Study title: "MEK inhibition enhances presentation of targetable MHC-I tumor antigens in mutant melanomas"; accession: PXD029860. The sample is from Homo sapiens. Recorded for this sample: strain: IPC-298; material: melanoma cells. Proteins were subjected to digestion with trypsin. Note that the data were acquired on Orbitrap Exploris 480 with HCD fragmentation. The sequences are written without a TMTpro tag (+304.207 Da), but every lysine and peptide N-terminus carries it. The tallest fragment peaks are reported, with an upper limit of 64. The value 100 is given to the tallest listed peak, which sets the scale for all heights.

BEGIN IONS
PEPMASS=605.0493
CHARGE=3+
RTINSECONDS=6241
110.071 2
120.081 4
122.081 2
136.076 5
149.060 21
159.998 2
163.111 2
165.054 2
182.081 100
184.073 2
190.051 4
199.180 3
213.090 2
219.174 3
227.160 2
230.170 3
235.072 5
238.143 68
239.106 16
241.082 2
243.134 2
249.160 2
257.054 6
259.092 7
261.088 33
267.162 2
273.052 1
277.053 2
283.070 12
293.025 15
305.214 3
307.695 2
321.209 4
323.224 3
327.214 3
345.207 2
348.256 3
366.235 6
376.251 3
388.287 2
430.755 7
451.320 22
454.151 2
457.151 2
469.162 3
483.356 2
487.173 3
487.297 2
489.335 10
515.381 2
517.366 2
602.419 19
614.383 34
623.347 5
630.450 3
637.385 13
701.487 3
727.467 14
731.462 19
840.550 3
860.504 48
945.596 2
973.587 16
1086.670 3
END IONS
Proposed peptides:
#1 ALIEELLLYK (confidence 99%)
Mass error: +0.2 ppm; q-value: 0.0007; Source protein: Regulation of nuclear pre-mRNA domain-containing protein 2 (RPRD2, Q5VT52); Location: 192-201; Protein's organism: Homo sapiens; Measured neutral mass: 1812.126 Da; Peptide ends: one end was not made by the enzyme
Peak labels:
451.320,y1
614.383,y2
307.695,y2 2+
727.467,y3
840.550,y4
376.251,b1
489.335,b2
602.419,b3
731.462,b4
860.504,b5
973.587,b6
1086.670,b7
348.256,a1
945.596,a6
136.076,immonium Y
305.214,intact tag